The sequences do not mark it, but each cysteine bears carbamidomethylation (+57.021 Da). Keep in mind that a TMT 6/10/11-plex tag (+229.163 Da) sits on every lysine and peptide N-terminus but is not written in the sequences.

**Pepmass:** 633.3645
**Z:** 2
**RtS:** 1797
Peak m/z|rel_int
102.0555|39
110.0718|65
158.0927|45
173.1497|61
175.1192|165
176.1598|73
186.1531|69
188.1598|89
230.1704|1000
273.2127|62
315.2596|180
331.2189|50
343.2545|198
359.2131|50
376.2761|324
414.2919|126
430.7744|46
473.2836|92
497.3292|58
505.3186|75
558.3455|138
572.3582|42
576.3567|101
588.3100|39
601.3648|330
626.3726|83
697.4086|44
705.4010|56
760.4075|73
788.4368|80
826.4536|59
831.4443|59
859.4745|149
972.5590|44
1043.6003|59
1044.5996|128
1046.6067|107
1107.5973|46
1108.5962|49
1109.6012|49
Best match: LAM(+15.99)EAEK (0.99)
Mods: oxidation on M3 | Theoretical neutral mass: 1264.7103 Da | Precursor mass error: +3.3 ppm | From protein: Voltage-dependent calcium channel subunit alpha-2/delta-1 (Cacna2d1, O08532) | Species: Mus musculus | Stretches of unproven order: none
Fragment matches: 376.2761 (y1); 505.3186 (y2); 576.3567 (y3); 705.4010 (y4); 343.2545 (b1); 414.2919 (b2); 558.3455 (y3-H2O); 788.4368 (y5-CH4SO); 859.4745 (y6-CH4SO); 497.3292 (b3-CH4SO); 626.3726 (b4-CH4SO); 697.4086 (b5-CH4SO); 826.4536 (b6-CH4SO); 315.2596 (a1); 601.3648 (p-CH4SO^2+); 102.0555 (imm E); 230.1704 (tag ion)

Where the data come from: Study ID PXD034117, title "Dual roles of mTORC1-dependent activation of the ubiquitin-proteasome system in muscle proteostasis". Organism(s): Mus musculus. The sample: material: skeletal muscle. Protein cleavage by trypsin. Recorded on Q Exactive HF.